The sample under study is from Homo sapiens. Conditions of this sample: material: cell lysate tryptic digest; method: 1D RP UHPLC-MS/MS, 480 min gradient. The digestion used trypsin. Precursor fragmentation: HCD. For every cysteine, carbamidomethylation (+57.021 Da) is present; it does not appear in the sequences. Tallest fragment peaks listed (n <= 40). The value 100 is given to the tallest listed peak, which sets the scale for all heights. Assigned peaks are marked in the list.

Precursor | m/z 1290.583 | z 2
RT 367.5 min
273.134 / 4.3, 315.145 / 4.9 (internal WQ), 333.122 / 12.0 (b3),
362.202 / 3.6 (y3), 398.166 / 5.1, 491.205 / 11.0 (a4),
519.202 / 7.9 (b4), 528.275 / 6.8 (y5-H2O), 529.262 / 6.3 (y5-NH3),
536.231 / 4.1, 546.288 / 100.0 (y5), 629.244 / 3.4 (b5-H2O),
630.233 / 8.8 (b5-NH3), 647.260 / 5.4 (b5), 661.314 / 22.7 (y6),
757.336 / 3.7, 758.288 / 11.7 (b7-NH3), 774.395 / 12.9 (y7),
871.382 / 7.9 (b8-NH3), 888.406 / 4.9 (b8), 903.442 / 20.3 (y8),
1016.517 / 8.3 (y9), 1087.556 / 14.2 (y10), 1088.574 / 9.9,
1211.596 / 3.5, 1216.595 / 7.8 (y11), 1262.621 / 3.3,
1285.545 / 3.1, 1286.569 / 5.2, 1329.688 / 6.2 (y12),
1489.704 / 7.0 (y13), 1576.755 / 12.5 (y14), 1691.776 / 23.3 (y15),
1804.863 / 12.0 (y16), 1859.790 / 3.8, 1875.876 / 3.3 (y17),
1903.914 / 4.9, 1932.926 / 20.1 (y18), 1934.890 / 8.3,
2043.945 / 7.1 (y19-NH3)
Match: MSNWQGAIDSCLEALELDPSNTK selected as M+1
How sure: 0.90
Elemental formula: C108H171N29O40S2
Theoretical neutral mass: 2578.1680 Da
Bond coverage: 17 of 22
Protein: Peptidyl-prolyl cis-trans isomerase D (PPID, Q08752)
Measured neutral mass: 2579.151 Da (M+1 peak)